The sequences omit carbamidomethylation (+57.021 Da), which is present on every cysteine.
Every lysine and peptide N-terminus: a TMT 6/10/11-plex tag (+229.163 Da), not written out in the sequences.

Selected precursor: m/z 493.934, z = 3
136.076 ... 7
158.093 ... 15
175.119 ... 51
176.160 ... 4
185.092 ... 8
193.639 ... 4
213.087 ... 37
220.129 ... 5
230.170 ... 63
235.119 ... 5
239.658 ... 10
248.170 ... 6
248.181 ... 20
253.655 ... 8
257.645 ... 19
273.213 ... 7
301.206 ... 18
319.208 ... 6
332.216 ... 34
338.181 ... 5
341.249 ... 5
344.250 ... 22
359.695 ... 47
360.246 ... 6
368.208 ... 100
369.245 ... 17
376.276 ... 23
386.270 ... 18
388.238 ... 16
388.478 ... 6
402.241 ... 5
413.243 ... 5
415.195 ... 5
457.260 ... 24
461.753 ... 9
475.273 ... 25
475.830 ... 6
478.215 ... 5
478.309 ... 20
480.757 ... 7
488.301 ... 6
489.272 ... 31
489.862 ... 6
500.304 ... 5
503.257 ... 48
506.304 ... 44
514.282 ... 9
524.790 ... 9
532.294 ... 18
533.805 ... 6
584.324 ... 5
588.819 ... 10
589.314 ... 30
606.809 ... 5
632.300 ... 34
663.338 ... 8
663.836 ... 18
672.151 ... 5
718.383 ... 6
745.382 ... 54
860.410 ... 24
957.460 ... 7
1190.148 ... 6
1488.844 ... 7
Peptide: RHPDIEAQER 0.99
Formula: C59[13C]4H103N20[15N]O20
Theoretical neutral mass: 1478.7793 Da
Bond coverage: 9 of 9
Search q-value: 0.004
Protein's organism: Homo sapiens
Precursor neutral mass: 1478.780 Da
Termini: one end was not made by the enzyme
Order taken from the database: none
Fragment ions:
ion	m/z
y1-NH3	158.093
y1	175.119
int(PD-CO)	185.092
b1++	193.639
int(PD)	213.087
whole tag	230.170
int(HP)	235.119
b2-NH3++	253.655
b4-NH3++	359.695
b4++	368.208
b1	386.270
y3-NH3	415.195
b6-NH3++	480.757
b6++	489.272
y4	503.257
b2-NH3	506.304
b7++	524.790
b8++	588.819
y5	632.300
b4-NH3	718.383
y6	745.382
y7	860.410
y8	957.460

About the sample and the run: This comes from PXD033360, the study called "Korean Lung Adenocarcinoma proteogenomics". Derived from Homo sapiens. Cryo-pulverized tissue lysed in 8 M urea, reduced, alkylated, LysC/trypsin digested, TMT 10-plex labelled, high-pH reversed-phase fractionated (24 fractions), nanoLC C18 50 cm, 180 min gradient, Q Exactive DDA HCD. Protein cleavage by trypsin. Acquisition details: instrument Q Exactive, fragmentation HCD.